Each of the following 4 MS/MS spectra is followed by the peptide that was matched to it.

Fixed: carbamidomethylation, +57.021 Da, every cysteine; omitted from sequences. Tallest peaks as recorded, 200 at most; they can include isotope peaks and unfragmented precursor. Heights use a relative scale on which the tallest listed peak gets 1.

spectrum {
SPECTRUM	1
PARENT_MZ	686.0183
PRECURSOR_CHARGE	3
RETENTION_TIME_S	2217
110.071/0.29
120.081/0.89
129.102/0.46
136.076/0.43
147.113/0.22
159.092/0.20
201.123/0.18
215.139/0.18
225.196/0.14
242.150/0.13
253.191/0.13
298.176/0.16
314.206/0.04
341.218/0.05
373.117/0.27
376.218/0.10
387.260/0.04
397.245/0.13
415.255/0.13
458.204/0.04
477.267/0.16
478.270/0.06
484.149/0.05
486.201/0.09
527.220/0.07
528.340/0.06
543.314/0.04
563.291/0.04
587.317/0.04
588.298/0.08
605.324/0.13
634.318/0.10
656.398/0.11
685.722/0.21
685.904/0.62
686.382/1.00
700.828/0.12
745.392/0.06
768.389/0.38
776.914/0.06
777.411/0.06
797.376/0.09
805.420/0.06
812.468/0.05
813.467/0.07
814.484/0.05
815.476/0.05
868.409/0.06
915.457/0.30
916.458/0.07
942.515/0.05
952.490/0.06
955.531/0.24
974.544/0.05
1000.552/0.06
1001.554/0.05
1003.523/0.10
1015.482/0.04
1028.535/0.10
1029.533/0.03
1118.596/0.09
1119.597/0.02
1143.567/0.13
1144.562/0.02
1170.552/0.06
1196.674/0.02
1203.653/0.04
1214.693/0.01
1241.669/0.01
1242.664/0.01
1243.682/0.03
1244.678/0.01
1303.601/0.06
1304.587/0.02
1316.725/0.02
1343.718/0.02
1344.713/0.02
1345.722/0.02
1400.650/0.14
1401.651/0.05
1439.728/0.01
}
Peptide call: ITTVLQPCDLFYQTTQK
Confidence: 0.99
Peak identities:
y1	147.113
y3	376.218
y4	477.267
y5	605.324
y6	768.389
y7	915.457
y8	1028.535
y9	1143.567
y10	1303.601
y11	1400.650
y11^2	700.828
b2	215.139
b4	415.255
b5	528.340
b6	656.398
y1-18	129.102
y5-18	587.317
y5-17	588.298
b3-18	298.176
b4-18	397.245
a4	387.260
internal-TV	201.123
internal-LQ	242.150
internal-TVL	314.206
internal-VLQ	341.218
internal-PCD	373.117
internal-PCDL	486.201
F immonium	120.081
Y immonium	136.076
y4 13C	478.270
y7 13C	916.458
y8 13C	1029.533
y9 13C	1144.562
y11 13C	1401.651

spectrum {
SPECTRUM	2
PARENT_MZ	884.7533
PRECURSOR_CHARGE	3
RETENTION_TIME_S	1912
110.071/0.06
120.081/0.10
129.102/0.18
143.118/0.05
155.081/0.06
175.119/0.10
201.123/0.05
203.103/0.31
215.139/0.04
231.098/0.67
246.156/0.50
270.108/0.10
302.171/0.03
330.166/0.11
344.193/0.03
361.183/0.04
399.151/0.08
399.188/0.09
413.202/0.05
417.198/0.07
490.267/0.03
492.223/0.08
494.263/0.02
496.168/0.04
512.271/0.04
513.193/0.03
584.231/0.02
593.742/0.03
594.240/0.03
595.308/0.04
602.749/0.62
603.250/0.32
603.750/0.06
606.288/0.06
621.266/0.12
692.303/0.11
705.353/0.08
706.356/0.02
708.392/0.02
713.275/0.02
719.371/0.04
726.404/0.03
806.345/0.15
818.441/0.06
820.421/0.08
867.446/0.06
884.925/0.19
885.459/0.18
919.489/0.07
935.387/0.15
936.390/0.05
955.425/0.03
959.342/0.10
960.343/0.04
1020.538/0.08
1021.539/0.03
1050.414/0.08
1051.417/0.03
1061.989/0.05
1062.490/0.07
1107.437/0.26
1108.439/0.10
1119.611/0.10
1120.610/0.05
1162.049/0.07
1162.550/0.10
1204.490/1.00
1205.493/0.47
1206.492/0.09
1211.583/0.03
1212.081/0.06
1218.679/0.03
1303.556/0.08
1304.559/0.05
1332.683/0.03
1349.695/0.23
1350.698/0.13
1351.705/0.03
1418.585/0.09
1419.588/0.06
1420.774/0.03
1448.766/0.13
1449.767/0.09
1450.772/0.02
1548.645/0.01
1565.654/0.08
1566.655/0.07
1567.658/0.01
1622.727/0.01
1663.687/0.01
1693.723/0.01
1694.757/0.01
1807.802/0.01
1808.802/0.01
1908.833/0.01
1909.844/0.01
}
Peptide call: TEVSLTLTNKFDVPGDENAEMDAR
Confidence: 0.99
Peak identities:
y1	175.119
y2	246.156
y3	361.183
y4	492.223
y5	621.266
y6	692.303
y7	806.345
y8	935.387
y9	1050.414
y10	1107.437
y11	1204.490
y11^2	602.749
y12	1303.556
y13	1418.585
y14	1565.654
y16	1807.802
y17	1908.833
y19^2	1061.989
y21^2	1162.049
y22^2	1211.583
b2	231.098
b3	330.166
b4	417.198
b12	1349.695
b13	1448.766
y11-18^2	593.742
y11-17^2	594.240
b4-18	399.188
b5-18	512.271
b7-18	726.404
a2	203.103
a3	302.171
a13	1420.774
internal-PG	155.081
internal-SL	201.123
internal-LT	215.139
internal-PGD	270.108
internal-TNK	344.193
internal-PGDE	399.151
internal-KFDV	490.267
internal-PGDEN	513.193
internal-PGDENA	584.231
F immonium	120.081
y11^2 13C	603.250
y11^2 13C2	603.750
y8 13C	936.390
y9 13C	1051.417
y19^2 13C	1062.490
y10 13C	1108.439
y21^2 13C	1162.550
y11 13C	1205.493
y11 13C2	1206.492
y22^2 13C	1212.081
y12 13C	1304.559
b12 13C	1350.698
b12 13C2	1351.705
y13 13C	1419.588
b13 13C	1449.767
b13 13C2	1450.772
y14 13C	1566.655
y14 13C2	1567.658
y16 13C	1808.802
y17 13C	1909.844

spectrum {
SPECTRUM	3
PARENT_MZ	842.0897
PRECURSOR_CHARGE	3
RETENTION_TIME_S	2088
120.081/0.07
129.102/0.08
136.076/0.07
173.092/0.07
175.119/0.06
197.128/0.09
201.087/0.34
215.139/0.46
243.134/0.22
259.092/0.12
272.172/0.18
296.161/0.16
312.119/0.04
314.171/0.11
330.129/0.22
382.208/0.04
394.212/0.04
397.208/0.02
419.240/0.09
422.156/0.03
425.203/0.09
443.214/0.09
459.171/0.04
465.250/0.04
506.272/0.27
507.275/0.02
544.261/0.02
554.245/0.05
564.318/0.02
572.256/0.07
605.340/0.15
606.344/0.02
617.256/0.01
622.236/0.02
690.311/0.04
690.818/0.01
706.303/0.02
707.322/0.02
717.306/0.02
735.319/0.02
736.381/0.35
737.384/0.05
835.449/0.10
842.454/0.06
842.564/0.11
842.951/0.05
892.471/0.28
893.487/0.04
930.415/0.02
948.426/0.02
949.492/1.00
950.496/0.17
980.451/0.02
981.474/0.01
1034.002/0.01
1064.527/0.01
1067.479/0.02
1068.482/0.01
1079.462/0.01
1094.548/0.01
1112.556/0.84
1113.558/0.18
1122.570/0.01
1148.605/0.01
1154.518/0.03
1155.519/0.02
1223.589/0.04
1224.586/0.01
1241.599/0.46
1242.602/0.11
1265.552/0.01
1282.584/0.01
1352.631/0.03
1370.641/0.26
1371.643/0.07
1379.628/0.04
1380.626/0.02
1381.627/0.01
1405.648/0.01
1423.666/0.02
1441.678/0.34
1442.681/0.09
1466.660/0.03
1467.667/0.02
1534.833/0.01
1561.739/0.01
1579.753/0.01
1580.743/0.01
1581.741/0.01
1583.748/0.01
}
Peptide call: FFVAVPGQVISPQSSSSGTDLTGDK
Confidence: 0.90
Peak identities:
y10	980.451
y11	1067.479
y12	1154.518
y13	1282.584
y14	1379.628
y14^2	690.311
y15	1466.660
y16	1579.753
b3	394.212
b4	465.250
b5	564.318
y1-18	129.102
y13-17	1265.552
y16-18	1561.739
F immonium	120.081
y14^2 13C	690.818
y11 13C	1068.482
y12 13C	1155.519
y14 13C	1380.626
y14 13C2	1381.627
y15 13C	1467.667
y16 13C	1580.743
y16 13C2	1581.741

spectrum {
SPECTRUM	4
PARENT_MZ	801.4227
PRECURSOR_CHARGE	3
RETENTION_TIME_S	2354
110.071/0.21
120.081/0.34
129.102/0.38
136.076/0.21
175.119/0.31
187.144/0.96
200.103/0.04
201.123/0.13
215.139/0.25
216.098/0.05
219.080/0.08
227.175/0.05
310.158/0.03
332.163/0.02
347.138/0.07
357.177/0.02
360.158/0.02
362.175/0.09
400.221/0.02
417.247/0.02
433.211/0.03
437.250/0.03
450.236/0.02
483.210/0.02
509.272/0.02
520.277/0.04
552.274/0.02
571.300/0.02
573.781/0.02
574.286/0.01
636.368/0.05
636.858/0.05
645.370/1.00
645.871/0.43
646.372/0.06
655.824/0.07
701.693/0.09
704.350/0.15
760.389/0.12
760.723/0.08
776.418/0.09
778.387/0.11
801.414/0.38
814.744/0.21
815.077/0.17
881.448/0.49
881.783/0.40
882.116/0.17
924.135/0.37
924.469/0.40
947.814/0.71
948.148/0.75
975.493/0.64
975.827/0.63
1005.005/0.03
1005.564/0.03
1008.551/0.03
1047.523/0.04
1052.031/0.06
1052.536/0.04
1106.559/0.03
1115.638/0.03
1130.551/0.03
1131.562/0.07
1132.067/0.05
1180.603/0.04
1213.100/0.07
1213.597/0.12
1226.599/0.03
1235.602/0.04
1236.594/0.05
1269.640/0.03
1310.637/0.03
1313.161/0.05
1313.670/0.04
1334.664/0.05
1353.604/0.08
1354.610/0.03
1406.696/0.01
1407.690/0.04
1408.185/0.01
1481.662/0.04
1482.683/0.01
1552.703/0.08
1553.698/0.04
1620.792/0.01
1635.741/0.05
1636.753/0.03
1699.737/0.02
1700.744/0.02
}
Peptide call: SLVHDLFQKVEEAKSSLAMNR
Confidence: 0.90
Peak identities:
y1	175.119
y7	778.387
y10	1106.559
y11	1235.602
y12	1334.664
y18^2	1052.031
y18^3	701.693
b2	201.123
b4	437.250
b5	552.274
precursor^3	801.414
H immonium	110.071
F immonium	120.081
y18^2 13C	1052.536

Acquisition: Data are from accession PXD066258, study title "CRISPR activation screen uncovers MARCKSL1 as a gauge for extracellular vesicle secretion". Sample: Homo sapiens. The study asks how cells balance plasma membrane budding and late endosome fusion in extracellular vesicle release, following up a CRISPRa screen that identified MARCKSL1 as a regulator of CD63 surface display. These runs are gel bands from TurboID proximity biotinylation pull-downs used to find MARCKSL1 interaction partners in human cells. Protease used: trypsin. How were the ions fragmented? By HCD.